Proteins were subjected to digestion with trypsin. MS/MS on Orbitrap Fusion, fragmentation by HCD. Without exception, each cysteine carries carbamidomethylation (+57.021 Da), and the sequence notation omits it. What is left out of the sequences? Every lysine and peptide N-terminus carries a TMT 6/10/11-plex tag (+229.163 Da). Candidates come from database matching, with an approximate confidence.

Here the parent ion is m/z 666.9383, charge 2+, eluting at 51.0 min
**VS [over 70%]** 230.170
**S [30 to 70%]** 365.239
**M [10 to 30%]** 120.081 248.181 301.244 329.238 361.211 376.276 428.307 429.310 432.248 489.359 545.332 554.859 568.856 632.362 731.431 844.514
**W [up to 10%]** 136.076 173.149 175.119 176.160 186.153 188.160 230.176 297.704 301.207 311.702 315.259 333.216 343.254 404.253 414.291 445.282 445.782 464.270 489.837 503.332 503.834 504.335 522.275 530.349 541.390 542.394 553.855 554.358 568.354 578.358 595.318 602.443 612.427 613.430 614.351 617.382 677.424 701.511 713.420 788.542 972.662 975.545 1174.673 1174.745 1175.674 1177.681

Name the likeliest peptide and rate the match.
1. MALSVLLK | 0.99

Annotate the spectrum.
230.170: tag ion, 376.276: y1+, 632.362: b4+, 432.248: b2+, 361.211: b1+, 844.514: b6+, 731.431: b5+, 489.359: y2+, 545.332: b3+, 602.443: y3+, 788.542: y5+, 333.216: a1+, 713.420: b5-H2O+, 972.662: y7+, 701.511: y4+, 404.253: a2+, 614.351: b4-H2O+

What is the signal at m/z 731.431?
The peak at m/z 731.431 is the ion b5+, which here means the first 5 residues (MALSV), charge 1+.

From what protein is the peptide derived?
Protein MON2 homolog (Mon2, D3ZCG3), residues 1604 to 1611.